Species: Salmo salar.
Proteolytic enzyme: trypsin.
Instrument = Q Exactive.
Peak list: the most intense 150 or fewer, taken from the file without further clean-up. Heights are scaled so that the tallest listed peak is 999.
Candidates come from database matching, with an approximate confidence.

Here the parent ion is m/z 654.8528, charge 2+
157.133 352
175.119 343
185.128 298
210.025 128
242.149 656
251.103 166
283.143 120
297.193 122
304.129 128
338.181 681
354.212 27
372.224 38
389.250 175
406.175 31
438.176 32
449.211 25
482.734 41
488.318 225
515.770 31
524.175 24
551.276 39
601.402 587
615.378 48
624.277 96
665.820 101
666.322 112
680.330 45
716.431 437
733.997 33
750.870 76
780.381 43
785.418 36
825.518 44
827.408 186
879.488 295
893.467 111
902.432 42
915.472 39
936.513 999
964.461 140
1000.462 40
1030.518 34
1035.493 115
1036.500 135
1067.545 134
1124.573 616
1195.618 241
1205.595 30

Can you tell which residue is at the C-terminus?
The residue is arginine (R).

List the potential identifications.
LAGMGYDIVTLR, 99%

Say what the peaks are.
157.133 is a(2); 175.119 is y(1); 185.128 is b(2); 242.149 is b(3); 372.224 is y(3)-NH3; 389.250 is y(3); 488.318 is y(4); 601.402 is y(5); 716.431 is y(6); 879.488 is y(7); 936.513 is y(8); 1067.545 is y(9); 1124.573 is y(10); 1195.618 is y(11)

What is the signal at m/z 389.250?
m/z 389.250 represents y(3), namely the last 3 residues (TLR), charge 1+.

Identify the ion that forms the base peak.
m/z 936.513 is y(8): the last 8 residues (GYDIVTLR), charge 1+.

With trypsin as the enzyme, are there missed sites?
Missed sites: 0.

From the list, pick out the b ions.
b2 and b3.